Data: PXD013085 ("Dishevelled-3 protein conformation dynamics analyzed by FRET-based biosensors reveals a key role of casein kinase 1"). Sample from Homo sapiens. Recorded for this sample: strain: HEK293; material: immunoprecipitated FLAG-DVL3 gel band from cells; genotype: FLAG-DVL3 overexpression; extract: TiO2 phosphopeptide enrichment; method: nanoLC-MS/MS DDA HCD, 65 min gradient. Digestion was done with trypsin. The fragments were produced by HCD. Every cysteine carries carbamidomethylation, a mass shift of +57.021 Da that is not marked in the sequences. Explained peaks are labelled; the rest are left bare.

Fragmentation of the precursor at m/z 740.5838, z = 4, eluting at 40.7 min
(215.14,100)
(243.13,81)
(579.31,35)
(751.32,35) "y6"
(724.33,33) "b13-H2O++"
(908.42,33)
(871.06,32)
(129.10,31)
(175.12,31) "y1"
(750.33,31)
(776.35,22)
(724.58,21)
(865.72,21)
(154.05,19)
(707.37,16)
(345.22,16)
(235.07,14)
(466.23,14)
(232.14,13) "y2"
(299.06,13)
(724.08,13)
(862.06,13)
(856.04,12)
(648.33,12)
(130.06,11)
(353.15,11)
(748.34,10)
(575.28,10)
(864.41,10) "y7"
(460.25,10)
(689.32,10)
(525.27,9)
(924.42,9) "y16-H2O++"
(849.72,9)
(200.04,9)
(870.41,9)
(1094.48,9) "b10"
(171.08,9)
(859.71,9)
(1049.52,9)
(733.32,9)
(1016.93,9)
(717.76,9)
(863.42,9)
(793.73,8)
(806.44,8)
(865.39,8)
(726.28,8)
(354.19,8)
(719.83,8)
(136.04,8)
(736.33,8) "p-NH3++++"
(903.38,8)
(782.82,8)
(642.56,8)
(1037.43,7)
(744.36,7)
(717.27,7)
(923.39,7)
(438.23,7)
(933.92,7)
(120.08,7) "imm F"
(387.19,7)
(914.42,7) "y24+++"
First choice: SMDDDFGVVKEEISDDNAKLPCFN(deam)GR (confidence 45%); else SMDDDFGVVKEEISDDN(deam)AKLPCFNGR (confidence 10%)
Measured neutral mass: 2958.306 Da